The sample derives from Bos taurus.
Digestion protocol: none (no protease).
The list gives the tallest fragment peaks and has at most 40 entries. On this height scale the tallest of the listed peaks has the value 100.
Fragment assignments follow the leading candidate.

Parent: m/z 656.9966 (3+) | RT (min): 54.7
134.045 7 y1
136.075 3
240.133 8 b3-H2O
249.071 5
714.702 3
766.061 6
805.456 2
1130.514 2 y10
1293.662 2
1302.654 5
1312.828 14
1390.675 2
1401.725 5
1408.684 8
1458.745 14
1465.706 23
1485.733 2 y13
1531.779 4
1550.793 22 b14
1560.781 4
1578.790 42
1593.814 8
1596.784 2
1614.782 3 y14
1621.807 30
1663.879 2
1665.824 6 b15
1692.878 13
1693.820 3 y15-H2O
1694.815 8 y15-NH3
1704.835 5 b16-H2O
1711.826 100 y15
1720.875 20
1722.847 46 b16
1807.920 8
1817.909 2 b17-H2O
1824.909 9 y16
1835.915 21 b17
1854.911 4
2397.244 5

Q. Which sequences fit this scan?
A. GSLPENLKHLKDSMDGLD - very strong

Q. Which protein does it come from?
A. Ia antigen-associated invariant chain (CD74, A0A3Q1MEG8), residues 142 to 159; number of other genes with the same peptide: 1.

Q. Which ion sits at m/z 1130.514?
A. For m/z 1130.514, the assignment is y10: the last 10 residues (HLKDSMDGLD), charge 1+.

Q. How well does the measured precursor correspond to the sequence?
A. +2.9 ppm, based on a calculated m/z of 656.9947.